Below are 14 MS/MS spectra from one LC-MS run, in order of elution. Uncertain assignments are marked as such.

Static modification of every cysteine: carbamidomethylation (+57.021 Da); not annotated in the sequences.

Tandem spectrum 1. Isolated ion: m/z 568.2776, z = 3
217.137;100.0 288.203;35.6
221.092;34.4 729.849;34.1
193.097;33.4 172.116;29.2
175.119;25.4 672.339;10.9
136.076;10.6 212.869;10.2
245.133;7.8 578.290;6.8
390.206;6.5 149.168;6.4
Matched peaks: 175.119 y1; 217.137 a2; 245.133 b2; 288.203 y2; 578.290 y10++; 672.339 y12++; 729.849 y13++
Peptide: MIDSTHSSAERAEIR - 90%

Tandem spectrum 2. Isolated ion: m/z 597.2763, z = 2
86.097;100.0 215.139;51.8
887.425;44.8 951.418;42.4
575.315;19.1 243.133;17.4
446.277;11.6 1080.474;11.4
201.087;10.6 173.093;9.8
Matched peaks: 86.097 L/I immonium; 215.139 a2; 243.133 b2; 446.277 y4; 575.315 y5; 887.425 y8-CH4SO; 951.418 y8; 1080.474 y9
Peptide: IEDNM[Oxidation]ESIAR - 90%

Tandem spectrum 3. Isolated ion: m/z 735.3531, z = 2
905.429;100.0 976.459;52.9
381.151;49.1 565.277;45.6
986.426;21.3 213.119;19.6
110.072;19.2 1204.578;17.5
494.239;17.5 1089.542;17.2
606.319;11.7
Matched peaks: 110.072 H immonium; 381.151 b4; 494.239 b5; 565.277 b6; 606.319 y6; 905.429 y9; 976.459 y10; 1089.542 y11; 1204.578 y12
Peptide: AGHDLAPSDVSSSAR - 90%

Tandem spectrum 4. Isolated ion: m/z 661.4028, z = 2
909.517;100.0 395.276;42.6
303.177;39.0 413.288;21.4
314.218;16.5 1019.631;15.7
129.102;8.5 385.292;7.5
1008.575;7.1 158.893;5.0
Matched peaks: 303.177 y2; 314.218 b3; 385.292 a4; 395.276 b4-H2O; 413.288 b4; 909.517 y8; 1008.575 y9; 1019.631 b10
Peptide: KGKVPAPIIDQR - 90%

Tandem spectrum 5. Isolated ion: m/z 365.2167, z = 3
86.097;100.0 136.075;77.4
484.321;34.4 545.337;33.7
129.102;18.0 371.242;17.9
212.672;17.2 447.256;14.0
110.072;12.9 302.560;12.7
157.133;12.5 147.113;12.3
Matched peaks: 86.097 L/I immonium; 129.102 y1-H2O; 136.075 Y immonium; 147.113 y1; 371.242 b3; 447.256 y5; 484.321 b4
Peptide: TRILYGGSVK - 90%

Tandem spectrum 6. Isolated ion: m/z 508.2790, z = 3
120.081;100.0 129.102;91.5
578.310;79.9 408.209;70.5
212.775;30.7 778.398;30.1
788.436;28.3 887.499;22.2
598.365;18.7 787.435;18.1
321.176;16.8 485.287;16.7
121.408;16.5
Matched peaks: 120.081 F immonium; 129.102 y1-H2O; 321.176 y3; 408.209 y4; 485.287 b4; 578.310 y6; 598.365 b5; 778.398 y8
Peptide: ARKELFAEGISSSK - 90%

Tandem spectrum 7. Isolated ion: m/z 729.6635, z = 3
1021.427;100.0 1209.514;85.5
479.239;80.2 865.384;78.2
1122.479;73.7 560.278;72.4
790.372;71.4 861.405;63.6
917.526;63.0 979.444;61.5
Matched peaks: 479.239 b6; 560.278 y5; 790.372 y7; 861.405 y8; 865.384 b9; 1021.427 y9; 1122.479 y10; 1209.514 y11
Peptide: GAHAAAEQELSTCATEAEGQR - 90%

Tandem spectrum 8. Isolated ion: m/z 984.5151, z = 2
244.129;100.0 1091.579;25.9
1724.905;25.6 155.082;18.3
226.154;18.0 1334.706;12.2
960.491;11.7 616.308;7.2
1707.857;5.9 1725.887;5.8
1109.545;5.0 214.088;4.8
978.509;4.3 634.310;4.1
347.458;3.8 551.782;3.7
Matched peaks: 155.082 internal PG; 226.154 internal PK; 244.129 y3; 616.308 b7-H2O; 634.310 b7; 1109.545 y12; 1334.706 y14; 1707.857 b18-NH3; 1724.905 b18
Peptide: GIGSAFTPKPGQGPTNTLPGA - 60%; or something unlisted - 40%

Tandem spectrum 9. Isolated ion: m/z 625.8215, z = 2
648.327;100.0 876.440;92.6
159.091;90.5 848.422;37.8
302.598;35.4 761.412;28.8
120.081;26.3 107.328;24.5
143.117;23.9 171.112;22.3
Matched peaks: 120.081 F immonium; 143.117 a2; 171.112 b2; 648.327 y6; 761.412 y7; 876.440 y8
Peptide: LGGFDLSTVEGR - 90%

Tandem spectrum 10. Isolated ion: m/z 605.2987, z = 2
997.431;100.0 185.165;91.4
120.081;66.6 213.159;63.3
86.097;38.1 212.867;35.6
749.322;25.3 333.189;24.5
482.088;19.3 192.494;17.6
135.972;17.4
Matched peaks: 86.097 L/I immonium; 120.081 F immonium; 185.165 a2; 213.159 b2; 333.189 y3; 749.322 y6; 997.431 y8
Peptide: LVFTWDDGTR - 90%

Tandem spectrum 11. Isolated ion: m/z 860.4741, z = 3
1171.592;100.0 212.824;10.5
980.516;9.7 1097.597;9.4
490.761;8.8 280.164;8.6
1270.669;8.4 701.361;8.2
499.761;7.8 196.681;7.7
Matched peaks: 490.761 b10-H2O++; 499.761 b10++; 701.361 b7; 980.516 b10-H2O; 1097.597 b11; 1171.592 y10; 1270.669 y11
Peptide: RISADASPVTVLVVPTDEELQIAR - 60%; or something unlisted - 40%

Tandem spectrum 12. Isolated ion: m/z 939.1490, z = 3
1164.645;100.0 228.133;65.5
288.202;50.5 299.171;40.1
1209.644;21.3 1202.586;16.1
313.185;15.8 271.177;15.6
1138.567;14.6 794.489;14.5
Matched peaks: 228.133 b3; 271.177 y2-NH3; 288.202 y2; 299.171 b4; 1202.586 y20++; 1209.644 b12-NH3
Peptide: AVGALEEDISKLTDDELRNETVELR - 60%; or something unlisted - 40%

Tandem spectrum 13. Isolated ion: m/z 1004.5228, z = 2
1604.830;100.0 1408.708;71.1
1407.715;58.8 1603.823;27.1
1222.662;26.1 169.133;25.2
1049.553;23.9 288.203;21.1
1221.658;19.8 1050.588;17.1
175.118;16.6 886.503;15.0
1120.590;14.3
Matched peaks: 175.118 y1; 288.203 y2; 886.503 y8; 1049.553 y9; 1120.590 y10; 1221.658 y11; 1222.662 y11 13C; 1407.715 y13; 1408.708 y13 13C; 1603.823 y15
Peptide: VGFTPVGETAYGEVIAEIR - 90%

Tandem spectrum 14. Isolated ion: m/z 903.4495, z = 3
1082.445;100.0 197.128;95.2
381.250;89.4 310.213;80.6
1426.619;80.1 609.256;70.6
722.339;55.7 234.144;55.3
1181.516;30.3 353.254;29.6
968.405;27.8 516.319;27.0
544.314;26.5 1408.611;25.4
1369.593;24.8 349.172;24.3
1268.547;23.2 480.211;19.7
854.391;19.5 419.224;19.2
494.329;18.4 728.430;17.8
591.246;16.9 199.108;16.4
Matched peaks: 197.128 internal PV; 199.108 internal PT; 234.144 y2; 310.213 internal PVI; 349.172 y3; 353.254 a4; 381.250 b4; 480.211 y4; 494.329 b5; 544.314 internal PVIAY; 591.246 y5-H2O; 609.256 y5; 722.339 y6; 728.430 b7; 968.405 y8; 1082.445 y9; 1181.516 y10; 1268.547 y11; 1369.593 y12; 1408.611 y13-H2O; 1426.619 y13
Peptide: IAPVIAYPTVAWGTSVNDMIEMDSK - 99%

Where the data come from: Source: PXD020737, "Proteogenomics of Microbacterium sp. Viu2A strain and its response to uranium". The analysed material came from Microbacterium sp. The sample: strain: Viu2A. The protein sample was treated with trypsin for digestion. The experiment used Q Exactive HF as its mass spectrometer.